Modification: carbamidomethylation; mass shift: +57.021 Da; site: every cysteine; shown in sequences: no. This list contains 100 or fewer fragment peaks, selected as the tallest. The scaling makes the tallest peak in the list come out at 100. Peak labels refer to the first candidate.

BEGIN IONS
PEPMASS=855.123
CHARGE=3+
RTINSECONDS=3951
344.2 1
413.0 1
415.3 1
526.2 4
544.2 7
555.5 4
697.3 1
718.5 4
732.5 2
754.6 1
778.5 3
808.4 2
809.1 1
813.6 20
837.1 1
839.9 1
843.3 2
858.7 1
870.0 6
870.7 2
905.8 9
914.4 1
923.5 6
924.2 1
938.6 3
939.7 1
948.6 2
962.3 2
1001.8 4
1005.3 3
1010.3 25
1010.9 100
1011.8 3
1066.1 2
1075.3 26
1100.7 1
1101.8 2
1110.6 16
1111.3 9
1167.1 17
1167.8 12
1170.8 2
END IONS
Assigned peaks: 555.5 [y(5)], 718.5 [y(6) +Y], 948.6 [y(8) +VM], 732.5 [y(13)^2+], 813.6 [y(14)^2+ +R(+6)], 870.0 [y(15)^2+ +I], 905.8 [y(16)^2+ +A], 962.3 [y(17)^2+ +I], 1010.9 [y(18)^2+ +P], 1075.3 [y(19)^2+ +E], 1110.6 [y(20)^2+ +A], 1167.1 [y(21)^2+ +L], 778.5 [y(21)^3+], 415.3 [b(4)], 544.2 [b(5) +E], 938.6 [b(9)], 923.5 [b(17)^2+], 1005.3 [b(18)^2+ +Y], 1001.8 [y(18)-H2O^2+], 1101.8 [y(20)-H2O^2+], 939.7 [b(9) isotope]
Putative peptide: TELAEPIAIR(+6)PTSETVMYPAYAK(+6)
Posterior probability: 0.99
Modifications: a heavy SILAC label on R10 and a heavy SILAC label on K23
Molecular formula: C103[13C]12H183N27O36S
Matched intensity: 76%
Bonds covered: 12 of 22
From protein: Bifunctional glutamate/proline--tRNA ligase (Eprs1, Q8CGC7)
Residues: 1110-1132
Measured neutral mass: 2562.347 Da
Stretches of unproven order: T1-E2, P11-T15, V16-M17, P19-K23

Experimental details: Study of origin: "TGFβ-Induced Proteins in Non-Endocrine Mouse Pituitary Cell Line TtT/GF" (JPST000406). The sample was prepared from Mus musculus. The proteins were cleaved with trypsin. These spectra were measured on LTQ Orbitrap. Low-resolution MS/MS; allow 0.5 m/z on fragment masses.